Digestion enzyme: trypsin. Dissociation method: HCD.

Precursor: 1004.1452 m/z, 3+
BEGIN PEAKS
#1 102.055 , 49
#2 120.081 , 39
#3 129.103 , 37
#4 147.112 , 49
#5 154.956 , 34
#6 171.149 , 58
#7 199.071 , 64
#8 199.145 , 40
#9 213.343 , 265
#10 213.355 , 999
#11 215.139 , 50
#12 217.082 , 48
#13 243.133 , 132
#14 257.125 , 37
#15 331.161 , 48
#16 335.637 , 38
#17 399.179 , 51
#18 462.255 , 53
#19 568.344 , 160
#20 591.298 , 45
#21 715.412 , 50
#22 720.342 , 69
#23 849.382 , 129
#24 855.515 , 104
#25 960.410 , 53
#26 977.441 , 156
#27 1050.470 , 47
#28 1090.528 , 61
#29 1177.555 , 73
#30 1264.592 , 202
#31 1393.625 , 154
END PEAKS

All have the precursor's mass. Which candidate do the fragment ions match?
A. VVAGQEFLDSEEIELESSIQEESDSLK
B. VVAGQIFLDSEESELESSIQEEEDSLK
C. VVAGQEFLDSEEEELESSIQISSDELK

Choose B, VVAGQIFLDSEESELESSIQEEEDSLK. Matches among the b and y ions: 3 for A, 13 for B and 3 for C.

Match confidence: 99%
Fragment matches: y11 = 1264.592, b6 = 568.344, y8 = 977.441, y12 = 1393.625, internal-EL = 243.133, y7 = 849.382, y10 = 1177.555, y6 = 720.342, internal-SE-H2O = 199.071, y9 = 1090.528, a2 = 171.149, y8-NH3 = 960.410, y4 = 462.255, b7 = 715.412, internal-EL-CO = 215.139, y1 = 147.112, E immonium = 102.055, internal-SE = 217.082, y5 = 591.298, b2 = 199.145, F immonium = 120.081, y1-H2O = 129.103, internal-AGQ = 257.125